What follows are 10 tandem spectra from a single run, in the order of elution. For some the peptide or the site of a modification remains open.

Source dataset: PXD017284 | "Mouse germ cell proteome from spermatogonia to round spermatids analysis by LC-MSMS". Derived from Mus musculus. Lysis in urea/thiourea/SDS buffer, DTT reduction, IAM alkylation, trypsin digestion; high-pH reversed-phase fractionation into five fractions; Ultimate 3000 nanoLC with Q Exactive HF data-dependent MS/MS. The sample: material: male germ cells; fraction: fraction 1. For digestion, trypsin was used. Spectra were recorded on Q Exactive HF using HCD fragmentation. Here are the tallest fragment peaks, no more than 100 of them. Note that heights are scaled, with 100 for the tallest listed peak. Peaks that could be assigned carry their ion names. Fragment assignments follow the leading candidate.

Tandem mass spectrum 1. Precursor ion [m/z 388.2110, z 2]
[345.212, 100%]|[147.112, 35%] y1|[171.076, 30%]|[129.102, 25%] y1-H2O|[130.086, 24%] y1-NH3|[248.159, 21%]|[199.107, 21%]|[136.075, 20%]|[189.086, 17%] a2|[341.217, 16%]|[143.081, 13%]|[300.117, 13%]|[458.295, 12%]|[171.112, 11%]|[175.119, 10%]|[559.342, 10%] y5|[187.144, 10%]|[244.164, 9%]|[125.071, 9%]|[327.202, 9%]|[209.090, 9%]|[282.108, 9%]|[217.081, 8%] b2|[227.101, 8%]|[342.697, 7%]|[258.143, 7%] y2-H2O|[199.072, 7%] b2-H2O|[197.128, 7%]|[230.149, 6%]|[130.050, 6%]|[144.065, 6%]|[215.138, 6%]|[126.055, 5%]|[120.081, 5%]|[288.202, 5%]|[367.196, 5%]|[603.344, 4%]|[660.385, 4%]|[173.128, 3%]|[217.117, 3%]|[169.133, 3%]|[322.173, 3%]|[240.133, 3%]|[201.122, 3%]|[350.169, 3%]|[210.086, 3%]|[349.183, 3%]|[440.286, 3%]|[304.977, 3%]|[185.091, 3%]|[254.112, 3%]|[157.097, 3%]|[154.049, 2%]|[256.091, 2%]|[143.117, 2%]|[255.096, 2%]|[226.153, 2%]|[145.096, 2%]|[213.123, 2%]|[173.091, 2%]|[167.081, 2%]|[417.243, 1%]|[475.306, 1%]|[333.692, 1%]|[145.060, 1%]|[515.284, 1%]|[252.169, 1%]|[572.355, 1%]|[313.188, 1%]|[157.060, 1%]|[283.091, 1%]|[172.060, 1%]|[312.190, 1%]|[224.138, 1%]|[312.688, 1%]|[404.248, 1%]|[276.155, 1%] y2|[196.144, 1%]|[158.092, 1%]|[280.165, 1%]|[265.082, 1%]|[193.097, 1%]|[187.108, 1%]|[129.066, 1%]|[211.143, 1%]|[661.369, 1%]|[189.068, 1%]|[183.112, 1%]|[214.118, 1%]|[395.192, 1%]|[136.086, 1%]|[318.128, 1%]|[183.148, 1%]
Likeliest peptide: ESVLAEK
Conf.: 0.25
Not ruled out: EIEGVTK [0.05]

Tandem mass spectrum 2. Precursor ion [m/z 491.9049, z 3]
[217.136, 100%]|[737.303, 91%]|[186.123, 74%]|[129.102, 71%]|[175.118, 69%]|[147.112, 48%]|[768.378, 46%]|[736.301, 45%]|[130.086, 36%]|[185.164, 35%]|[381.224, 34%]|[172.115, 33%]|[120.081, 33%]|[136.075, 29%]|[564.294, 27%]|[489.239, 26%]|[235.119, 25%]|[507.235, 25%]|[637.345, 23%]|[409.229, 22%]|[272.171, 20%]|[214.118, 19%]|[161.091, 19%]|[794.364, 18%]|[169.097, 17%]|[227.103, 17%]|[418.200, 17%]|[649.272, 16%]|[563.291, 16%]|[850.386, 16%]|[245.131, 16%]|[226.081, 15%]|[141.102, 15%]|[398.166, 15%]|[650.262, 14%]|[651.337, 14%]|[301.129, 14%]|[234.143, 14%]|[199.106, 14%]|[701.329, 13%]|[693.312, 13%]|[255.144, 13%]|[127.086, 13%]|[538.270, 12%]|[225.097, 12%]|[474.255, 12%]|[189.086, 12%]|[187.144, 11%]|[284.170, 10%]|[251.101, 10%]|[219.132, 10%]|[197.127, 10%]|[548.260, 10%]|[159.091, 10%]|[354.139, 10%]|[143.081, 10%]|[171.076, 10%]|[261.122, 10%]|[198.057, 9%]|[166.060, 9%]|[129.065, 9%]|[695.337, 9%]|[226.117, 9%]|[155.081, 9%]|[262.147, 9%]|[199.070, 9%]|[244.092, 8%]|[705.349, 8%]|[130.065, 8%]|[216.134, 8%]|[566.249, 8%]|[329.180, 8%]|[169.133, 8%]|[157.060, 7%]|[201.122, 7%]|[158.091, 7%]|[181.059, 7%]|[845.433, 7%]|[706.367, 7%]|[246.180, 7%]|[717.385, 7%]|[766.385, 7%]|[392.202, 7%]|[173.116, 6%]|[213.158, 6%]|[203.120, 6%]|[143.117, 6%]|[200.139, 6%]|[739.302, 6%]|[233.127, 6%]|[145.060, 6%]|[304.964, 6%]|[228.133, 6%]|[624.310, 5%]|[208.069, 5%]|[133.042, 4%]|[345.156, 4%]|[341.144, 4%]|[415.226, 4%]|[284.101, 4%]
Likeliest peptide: unknown

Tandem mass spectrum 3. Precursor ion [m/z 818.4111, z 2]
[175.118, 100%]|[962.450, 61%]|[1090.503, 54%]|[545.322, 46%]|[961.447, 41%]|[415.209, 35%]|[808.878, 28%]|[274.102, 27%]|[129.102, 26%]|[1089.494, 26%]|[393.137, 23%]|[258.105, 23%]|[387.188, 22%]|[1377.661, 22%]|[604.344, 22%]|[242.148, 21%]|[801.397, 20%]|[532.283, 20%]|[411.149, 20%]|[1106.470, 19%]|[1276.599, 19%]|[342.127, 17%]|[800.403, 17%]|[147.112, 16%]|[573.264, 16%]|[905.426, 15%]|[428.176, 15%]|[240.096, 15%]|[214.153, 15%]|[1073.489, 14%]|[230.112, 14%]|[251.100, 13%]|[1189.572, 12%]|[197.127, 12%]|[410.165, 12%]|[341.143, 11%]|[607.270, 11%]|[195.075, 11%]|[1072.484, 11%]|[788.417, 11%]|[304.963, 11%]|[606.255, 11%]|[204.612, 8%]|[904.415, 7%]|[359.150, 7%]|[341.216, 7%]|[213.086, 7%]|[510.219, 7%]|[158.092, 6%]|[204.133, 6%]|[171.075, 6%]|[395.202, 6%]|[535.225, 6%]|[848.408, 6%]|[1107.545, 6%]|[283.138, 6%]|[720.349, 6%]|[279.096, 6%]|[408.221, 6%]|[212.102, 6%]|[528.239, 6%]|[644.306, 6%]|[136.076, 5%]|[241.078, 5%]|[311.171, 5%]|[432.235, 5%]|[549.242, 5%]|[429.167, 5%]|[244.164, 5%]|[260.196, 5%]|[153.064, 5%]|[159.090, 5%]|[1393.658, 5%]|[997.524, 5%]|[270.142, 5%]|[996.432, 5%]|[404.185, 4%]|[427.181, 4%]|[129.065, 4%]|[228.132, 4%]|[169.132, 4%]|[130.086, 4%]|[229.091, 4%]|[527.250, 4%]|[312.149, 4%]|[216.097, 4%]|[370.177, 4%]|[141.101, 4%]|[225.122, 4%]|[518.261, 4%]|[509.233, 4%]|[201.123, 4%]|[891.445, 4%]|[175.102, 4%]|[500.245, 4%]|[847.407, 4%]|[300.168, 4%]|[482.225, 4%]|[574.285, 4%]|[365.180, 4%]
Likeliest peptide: none found

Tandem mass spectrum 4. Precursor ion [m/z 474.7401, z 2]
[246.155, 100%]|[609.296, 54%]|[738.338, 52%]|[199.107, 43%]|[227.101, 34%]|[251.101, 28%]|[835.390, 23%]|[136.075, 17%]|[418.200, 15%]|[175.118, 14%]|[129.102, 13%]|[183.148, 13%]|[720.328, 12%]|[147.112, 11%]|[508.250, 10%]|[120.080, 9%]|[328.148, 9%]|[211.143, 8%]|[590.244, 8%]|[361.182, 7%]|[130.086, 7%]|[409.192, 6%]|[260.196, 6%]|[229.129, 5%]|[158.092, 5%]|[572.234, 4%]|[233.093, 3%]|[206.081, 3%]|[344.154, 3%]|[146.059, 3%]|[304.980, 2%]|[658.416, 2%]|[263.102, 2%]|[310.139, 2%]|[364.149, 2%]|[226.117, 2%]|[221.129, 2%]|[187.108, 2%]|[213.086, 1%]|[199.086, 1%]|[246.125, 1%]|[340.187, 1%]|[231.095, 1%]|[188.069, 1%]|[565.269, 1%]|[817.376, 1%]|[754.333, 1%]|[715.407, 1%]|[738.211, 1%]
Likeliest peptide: not identified

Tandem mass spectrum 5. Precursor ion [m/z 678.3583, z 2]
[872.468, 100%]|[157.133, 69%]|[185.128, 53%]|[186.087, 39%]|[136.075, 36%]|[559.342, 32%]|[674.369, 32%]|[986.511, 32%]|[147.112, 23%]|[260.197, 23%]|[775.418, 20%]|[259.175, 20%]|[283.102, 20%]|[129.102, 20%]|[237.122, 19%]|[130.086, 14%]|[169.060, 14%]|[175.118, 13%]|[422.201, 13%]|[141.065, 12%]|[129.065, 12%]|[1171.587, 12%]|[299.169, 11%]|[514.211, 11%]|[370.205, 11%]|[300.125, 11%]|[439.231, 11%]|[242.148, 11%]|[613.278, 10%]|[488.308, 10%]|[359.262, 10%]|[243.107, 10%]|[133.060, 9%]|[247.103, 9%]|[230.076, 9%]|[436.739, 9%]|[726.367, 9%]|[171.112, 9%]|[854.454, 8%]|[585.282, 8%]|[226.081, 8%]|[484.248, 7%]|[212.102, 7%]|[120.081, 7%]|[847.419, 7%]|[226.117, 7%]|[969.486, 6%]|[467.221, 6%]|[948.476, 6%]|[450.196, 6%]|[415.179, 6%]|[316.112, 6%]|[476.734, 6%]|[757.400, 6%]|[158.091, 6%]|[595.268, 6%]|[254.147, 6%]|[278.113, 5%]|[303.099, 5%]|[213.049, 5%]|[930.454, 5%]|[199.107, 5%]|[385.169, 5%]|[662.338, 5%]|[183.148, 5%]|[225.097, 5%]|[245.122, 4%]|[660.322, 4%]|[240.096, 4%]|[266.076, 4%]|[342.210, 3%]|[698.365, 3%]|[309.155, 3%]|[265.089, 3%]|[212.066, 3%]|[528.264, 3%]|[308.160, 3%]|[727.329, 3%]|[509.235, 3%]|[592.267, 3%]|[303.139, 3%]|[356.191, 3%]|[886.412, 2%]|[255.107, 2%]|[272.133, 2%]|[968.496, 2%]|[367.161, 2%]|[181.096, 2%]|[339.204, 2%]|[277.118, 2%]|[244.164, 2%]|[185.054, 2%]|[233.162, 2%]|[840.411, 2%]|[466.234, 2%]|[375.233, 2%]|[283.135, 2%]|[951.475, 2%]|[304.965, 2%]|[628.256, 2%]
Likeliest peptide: no peptide assigned

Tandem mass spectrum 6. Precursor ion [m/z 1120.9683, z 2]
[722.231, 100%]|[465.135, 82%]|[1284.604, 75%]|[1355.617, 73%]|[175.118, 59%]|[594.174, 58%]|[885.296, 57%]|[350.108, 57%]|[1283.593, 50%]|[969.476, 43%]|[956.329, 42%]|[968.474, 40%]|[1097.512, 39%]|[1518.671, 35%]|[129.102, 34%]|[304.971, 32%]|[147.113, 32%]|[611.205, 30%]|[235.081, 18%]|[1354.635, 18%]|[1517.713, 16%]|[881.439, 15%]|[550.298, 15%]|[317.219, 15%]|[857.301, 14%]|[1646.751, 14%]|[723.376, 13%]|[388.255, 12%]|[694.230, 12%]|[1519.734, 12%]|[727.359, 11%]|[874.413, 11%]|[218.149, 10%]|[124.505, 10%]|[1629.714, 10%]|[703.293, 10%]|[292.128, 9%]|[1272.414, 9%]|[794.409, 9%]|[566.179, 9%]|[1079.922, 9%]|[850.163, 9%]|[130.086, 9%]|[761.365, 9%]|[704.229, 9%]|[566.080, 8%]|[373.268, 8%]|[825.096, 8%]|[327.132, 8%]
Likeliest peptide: no reliable match

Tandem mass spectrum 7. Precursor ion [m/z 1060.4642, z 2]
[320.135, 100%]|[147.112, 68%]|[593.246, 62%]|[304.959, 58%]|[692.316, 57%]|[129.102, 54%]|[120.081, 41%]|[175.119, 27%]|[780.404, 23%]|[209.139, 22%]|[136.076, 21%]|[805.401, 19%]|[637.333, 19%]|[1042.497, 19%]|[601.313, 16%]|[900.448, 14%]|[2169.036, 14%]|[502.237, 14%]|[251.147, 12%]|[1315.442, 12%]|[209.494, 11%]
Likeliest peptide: not identified

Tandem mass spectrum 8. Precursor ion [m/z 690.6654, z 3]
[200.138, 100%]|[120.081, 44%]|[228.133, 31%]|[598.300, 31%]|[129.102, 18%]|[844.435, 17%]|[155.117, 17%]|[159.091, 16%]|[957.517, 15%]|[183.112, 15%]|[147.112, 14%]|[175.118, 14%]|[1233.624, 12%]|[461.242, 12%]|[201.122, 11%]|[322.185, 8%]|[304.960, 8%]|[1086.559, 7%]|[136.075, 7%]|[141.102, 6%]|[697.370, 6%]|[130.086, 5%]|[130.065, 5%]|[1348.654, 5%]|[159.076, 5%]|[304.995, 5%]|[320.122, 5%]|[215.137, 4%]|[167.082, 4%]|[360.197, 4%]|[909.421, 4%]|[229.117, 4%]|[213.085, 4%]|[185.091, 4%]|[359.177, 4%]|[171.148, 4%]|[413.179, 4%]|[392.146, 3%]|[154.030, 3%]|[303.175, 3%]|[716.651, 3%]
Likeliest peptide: none found

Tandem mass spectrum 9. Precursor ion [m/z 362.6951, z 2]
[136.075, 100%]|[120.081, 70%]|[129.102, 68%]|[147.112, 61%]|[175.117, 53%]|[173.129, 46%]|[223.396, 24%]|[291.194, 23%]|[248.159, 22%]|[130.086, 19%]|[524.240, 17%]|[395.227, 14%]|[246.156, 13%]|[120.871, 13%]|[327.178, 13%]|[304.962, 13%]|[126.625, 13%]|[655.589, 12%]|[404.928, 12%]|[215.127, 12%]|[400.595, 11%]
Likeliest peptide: unknown

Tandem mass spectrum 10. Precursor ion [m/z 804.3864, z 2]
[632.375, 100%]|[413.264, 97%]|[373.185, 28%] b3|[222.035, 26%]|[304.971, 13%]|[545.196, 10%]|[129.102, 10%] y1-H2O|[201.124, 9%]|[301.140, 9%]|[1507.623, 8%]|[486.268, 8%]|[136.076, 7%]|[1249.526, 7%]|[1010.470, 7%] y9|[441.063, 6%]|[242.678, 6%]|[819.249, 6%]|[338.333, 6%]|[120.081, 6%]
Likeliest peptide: IQMQPM[Oxidation]VDSKTGEK
Conf.: 0.35
Not ruled out: none